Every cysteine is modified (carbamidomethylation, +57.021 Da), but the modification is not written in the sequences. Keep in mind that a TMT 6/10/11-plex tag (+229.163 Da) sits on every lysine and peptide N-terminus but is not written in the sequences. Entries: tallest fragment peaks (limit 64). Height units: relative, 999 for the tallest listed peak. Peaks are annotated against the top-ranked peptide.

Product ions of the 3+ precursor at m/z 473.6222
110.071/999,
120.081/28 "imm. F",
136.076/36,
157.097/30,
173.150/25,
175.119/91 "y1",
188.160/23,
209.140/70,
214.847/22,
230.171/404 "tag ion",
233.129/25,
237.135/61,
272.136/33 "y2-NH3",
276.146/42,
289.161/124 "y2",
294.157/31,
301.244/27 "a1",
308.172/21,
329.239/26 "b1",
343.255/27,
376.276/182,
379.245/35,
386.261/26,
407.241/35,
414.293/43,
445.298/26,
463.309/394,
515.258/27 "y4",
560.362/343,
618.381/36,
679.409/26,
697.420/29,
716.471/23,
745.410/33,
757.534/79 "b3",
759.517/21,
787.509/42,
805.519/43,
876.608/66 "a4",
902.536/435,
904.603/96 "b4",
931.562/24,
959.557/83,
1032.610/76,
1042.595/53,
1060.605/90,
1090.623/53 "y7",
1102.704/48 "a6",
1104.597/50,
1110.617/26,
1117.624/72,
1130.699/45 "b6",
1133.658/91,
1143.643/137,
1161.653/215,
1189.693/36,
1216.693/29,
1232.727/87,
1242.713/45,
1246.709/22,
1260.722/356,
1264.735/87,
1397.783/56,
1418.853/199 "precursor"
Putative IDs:
- VAKFPENR (confidence 0.90)
Mods: only the fixed ones; Monoisotopic mass: 1417.8447 Da; Cleavages seen: 5 of 7; Measured neutral mass: 1417.845 Da

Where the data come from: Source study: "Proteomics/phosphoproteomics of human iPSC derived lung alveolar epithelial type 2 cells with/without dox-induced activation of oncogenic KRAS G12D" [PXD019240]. The analysed material came from Homo sapiens. Recorded for this sample: strain: iPSC line with NKX2-1 GFP and SFTPC tdTomato reporters; material: iPSC-derived alveolar epithelial type 2 cells; genotype: doxycycline-inducible KRAS G12D in AAVS1; extract: whole proteome; tmt mix: doxycycline vs vehicle. The digesting enzyme was trypsin. The instrument was Q Exactive HF-X. Charge deconvolution was applied to those fragments whose charge was readable.